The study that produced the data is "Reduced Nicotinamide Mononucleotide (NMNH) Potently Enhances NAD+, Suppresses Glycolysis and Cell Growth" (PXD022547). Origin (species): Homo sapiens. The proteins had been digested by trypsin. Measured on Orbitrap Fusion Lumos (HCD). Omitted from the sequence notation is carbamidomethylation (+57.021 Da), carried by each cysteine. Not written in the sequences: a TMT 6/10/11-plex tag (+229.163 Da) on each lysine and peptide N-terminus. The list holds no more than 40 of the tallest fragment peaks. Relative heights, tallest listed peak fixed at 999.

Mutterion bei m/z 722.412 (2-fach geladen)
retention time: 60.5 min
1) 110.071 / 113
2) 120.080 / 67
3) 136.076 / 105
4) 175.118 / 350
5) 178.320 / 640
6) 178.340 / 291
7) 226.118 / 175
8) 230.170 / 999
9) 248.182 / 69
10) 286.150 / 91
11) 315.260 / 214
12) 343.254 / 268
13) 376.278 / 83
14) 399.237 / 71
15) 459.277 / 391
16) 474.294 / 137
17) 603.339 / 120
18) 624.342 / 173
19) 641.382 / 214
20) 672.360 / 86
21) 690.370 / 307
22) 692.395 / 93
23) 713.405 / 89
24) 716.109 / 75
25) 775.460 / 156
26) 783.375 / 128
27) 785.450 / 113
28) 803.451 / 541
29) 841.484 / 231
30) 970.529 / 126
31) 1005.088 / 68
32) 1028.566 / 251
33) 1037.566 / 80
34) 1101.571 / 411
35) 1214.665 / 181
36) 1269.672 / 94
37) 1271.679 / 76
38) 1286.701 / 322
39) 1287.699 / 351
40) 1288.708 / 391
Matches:
#1 IMESLPQIQR (confidence 99%)
PTMs: only the fixed ones
Molecular formula: C60[13C]4H111N16[15N]O18S
Monoisotopic mass: 1442.8118 Da
Explained intensity: 56%
Backbone bonds with an ion: 7 of 9
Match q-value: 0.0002
Protein: Nesprin-2 (SYNE2, Q8WXH0)
Location: 3878-3887
Organism: Homo sapiens
Measured neutral mass: 1442.809 Da
Fragment matches: y1 at 175.118; y7 at 841.484; y8 at 970.529; y9 at 1101.571; b1 at 343.254; b2 at 474.294; b3 at 603.339; b4 at 690.370; b5 at 803.451; b7 at 1028.566; y2-NH3 at 286.150; y3-NH3 at 399.237; y5-NH3 at 624.342; b4-H2O at 672.360; b5-H2O at 785.450; a1 at 315.260; a5 at 775.460; parent-H2O 2+ at 713.405; int(PQ) at 226.118; tag ion at 230.170